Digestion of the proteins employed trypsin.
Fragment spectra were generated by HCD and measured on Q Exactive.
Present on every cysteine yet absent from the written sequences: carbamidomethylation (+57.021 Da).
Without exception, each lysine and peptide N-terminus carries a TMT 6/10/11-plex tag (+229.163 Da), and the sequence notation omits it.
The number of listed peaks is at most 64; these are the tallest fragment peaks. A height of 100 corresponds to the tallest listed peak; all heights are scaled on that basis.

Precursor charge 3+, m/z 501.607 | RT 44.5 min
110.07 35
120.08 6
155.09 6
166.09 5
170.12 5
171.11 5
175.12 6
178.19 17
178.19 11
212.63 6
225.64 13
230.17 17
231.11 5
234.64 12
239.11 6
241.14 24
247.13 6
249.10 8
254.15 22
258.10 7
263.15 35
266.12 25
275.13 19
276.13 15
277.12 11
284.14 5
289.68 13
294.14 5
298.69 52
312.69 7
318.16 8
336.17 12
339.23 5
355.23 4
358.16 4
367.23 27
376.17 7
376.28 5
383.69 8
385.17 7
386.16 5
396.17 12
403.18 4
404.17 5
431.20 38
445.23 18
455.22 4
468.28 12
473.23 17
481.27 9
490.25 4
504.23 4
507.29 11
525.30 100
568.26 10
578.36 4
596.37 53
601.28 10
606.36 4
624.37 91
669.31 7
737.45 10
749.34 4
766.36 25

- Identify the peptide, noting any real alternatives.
  HTGVIPTHHQF
Chance of being right: 0.99

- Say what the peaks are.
  525.30 [b3] | 624.37 [b4] | 596.37 [a4] | 431.20 [y3] | 263.15 [b3(2+)] | 110.07 [Imm-H] | 367.23 [b1] | 266.12 [int(HQ)] | 766.36 [y6] | 254.15 [b3-H2O(2+)] | 275.13 [int(HH)] | 230.17 [intact tag] | 473.23 [int(PTHH)] | 276.13 [y2-H2O] | 225.64 [b2-H2O(2+)] | 234.64 [b2(2+)] | 468.28 [b2] | 336.17 [int(PTH)] | 277.12 [y2-NH3] | 507.29 [b3-H2O] | 568.26 [y4] | 737.45 [b5] | 601.28 [int(PTHHQ)] | 383.69 [y6(2+)] | 318.16 [int(PTH-H2O)] | 376.17 [int(THH)] | 669.31 [y5] | 312.69 [b4(2+)] | 247.13 [int(HH-CO)] | 120.08 [Imm-F] | 239.11 [int(TH)] | 294.14 [y2] | 166.09 [y1] | 339.23 [a1] | 358.16 [int(THH-H2O)] | 403.18 [int(HHQ)] | 606.36 [b4-H2O] | 749.34 [y6-NH3] | 504.23 [int(THHQ)]

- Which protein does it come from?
  Sorbin and SH3 domain-containing protein 1 (SORBS1, Q9BX66), residues 761 to 771.